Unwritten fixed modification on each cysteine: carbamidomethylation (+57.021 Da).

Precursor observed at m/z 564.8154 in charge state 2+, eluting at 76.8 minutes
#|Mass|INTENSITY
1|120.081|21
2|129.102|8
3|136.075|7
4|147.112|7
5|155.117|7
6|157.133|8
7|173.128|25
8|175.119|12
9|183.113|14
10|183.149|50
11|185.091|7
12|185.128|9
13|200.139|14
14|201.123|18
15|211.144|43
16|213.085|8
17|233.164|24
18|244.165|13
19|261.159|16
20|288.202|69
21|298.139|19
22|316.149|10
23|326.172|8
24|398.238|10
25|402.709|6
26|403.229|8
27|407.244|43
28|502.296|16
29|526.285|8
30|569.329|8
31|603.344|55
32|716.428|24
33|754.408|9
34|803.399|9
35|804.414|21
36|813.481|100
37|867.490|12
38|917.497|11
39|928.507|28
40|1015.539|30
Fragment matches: a2 at 173.128, y1 at 175.119, b2-H2O at 183.113, internal PL-CO at 183.149, internal DP-CO at 185.091, b2 at 201.123, internal PL at 211.144, internal DP at 213.085, y2 at 288.202, b3-H2O at 298.139, b3 at 316.149, internal DPL at 326.172, y7-H2O²⁺ at 398.238, y3 at 403.229, y7²⁺ at 407.244, y4 at 502.296, b5 at 526.285, y5 at 603.344, y6 at 716.428, y7 at 813.481, y8 at 928.507, y9 at 1015.539
Candidate sequences: {"LSDPLTVDLR": "firm"}
Calculated mass: 1127.6186 Da
Precursor error: -2.1 ppm
Explained intensity: 75%
Bond coverage: 9 of 9
Source protein: Uncharacterized protein (AXG93_1783s1030, A0A176VBZ3)
Precursor neutral mass: 1127.616 Da

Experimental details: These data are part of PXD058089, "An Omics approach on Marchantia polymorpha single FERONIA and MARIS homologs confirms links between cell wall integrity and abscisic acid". organism=Marchantia polymorpha. The enzyme used for digestion was trypsin. Measured on Q Exactive Plus (HCD).